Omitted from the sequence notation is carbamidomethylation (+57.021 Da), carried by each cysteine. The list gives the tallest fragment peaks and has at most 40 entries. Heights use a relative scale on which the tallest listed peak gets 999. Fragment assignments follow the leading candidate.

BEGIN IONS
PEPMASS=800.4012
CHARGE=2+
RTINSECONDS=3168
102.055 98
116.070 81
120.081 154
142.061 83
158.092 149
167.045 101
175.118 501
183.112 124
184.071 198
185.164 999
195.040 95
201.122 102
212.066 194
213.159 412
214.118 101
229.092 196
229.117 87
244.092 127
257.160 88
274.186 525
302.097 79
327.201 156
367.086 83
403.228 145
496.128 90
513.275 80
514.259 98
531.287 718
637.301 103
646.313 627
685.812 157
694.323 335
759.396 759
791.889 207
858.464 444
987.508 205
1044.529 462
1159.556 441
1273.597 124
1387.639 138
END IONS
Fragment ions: y1 +R = 175.118, y2 +V = 274.186, y3 +E = 403.228, y4 +Q = 531.287, y5 +D = 646.313, y6 +I = 759.396, y7 +V = 858.464, y8 +E = 987.508, y9 +G = 1044.529, y10 +N(deam) = 1159.556, y11 +N = 1273.597, y11^2+ = 637.301, y12 +N = 1387.639, y12^2+ = 694.323, b2 +LV = 213.159, b3 +N = 327.201, y1-17 = 158.092, y2-17 = 257.160, y4-18 = 513.275, y4-17 = 514.259, y12-17^2+ = 685.812, a2 = 185.164, p-17^2+ = 791.889, EV-28 internal = 201.122, VN internal = 214.118, NN internal = 229.092, EV internal = 229.117, DQ internal = 244.092, N(deam)GE internal = 302.097, Imm-E = 102.055
Assignment: LVNNN(deam)GEVIDQEVR - 0.99
Modifications: deamidation on N5; Chemical formula: C66H110N20O26; Precursor mass error: -1.4 ppm; Matched intensity: 88%; Protein's organism: Brugia malayi; Observed mass: 1598.788 Da; Residues whose order the peaks leave open: L1-V2

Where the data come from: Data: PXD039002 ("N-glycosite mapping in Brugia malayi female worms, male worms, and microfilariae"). Sample species: Brugia malayi. Protein cleavage by trypsin. Fragmentation by HCD; spectra measured on Q Exactive.